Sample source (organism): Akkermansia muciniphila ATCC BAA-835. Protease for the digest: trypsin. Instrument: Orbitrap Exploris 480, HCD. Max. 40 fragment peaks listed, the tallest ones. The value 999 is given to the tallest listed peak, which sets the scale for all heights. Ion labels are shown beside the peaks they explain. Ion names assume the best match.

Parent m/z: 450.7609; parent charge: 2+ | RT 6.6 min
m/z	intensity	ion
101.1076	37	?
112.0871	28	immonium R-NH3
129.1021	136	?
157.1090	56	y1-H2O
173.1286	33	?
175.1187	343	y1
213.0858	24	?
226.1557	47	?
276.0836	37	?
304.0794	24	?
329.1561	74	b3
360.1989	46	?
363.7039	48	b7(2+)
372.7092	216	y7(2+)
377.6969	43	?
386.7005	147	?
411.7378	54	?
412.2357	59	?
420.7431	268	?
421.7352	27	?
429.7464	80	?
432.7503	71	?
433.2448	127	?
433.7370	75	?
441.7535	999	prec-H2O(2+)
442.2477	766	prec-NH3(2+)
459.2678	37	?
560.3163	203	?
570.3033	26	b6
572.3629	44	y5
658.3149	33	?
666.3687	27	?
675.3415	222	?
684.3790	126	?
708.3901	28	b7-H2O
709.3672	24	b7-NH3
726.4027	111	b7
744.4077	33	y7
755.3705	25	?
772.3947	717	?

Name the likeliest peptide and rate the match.
#1 RGDGALRR - 0.85
#2 none of these - 0.15
Likely interfering peptide: KPDTVANR [z=2] - b2 226.1557, y3 360.1989, y4 459.2678, y5 560.3163, y6 675.3415, y7 772.3947